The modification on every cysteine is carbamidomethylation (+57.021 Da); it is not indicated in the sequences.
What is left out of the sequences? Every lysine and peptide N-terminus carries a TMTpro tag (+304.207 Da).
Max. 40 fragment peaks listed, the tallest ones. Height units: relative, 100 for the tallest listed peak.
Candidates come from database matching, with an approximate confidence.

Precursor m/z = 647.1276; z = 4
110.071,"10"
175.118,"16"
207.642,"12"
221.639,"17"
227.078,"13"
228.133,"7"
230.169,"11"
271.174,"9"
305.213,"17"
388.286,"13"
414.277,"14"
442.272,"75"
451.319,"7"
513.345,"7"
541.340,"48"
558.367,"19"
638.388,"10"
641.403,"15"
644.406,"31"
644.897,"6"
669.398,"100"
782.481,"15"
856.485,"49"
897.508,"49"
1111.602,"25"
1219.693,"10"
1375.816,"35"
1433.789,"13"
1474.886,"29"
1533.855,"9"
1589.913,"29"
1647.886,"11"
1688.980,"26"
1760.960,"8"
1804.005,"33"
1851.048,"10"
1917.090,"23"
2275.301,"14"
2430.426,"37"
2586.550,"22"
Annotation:
m/z 669.40: b3
m/z 442.27: b1
m/z 897.51: b5
m/z 856.49: y8
m/z 541.34: b2
m/z 1375.82: y10
m/z 1804.01: y14
m/z 644.41: y6
m/z 1589.91: y12
m/z 1474.89: y11
m/z 1688.98: y13
m/z 1111.60: b7
m/z 1917.09: y15
m/z 221.64: b1(2+)
m/z 305.21: tag ion
m/z 175.12: y1
m/z 782.48: b4
m/z 641.40: a3
m/z 414.28: a1
m/z 110.07: imm H
m/z 271.17: b2(2+)
m/z 228.13: internal-VQ
m/z 513.35: a2
m/z 644.90: y9(2+)
Interpretation: HVQIDVDVSKPDLTAALR 99%
Monoisotopic mass: 2584.4834 Da; Mass error: -0.8 ppm; Intensity explained: 76%; Bonds covered: 12 of 17; Precursor neutral mass: 2584.481 Da; Termini: one end was not made by the enzyme; Order not shown by the fragments: P11-D12, L13-L17

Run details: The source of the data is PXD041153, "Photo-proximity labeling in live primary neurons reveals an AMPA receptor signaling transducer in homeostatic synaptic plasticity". Taxonomy: Rattus norvegicus. Conditions of this sample: material: primary neurons. The enzyme used for digestion was trypsin. The experiment used Orbitrap Exploris 480 as its mass spectrometer. The software merged each recognised isotope cluster into one peak at charge 1.